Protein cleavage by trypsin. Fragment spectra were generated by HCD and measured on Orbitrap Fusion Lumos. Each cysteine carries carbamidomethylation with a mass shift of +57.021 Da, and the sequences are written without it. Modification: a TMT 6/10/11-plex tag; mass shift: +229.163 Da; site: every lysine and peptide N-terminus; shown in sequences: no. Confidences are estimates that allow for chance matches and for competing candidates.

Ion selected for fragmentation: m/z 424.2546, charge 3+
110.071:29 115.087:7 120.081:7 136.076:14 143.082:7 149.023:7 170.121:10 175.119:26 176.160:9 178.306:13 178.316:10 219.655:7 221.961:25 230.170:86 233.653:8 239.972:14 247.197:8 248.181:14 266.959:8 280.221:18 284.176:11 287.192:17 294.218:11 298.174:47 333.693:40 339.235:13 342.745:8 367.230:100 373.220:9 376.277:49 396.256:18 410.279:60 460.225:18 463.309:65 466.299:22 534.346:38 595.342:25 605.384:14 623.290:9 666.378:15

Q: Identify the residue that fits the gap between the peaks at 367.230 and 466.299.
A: Taking the difference yields 99.069, in agreement with valine (V), residue mass 99.068.

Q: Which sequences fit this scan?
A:
- HVEAAASK (99%)

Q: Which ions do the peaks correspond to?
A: y1 +K = 376.277, y2 +S = 463.309, y3 +A = 534.346, y4 +A = 605.384, b1 +H = 367.230, b2 +V = 466.299, b2^2+ = 233.653, b3 +E = 595.342, b3^2+ = 298.174, b4 +A = 666.378, b4^2+ = 333.693, a1 = 339.235, AA-CO internal = 115.087, AA internal = 143.082, immonium H = 110.071, intact tag = 230.170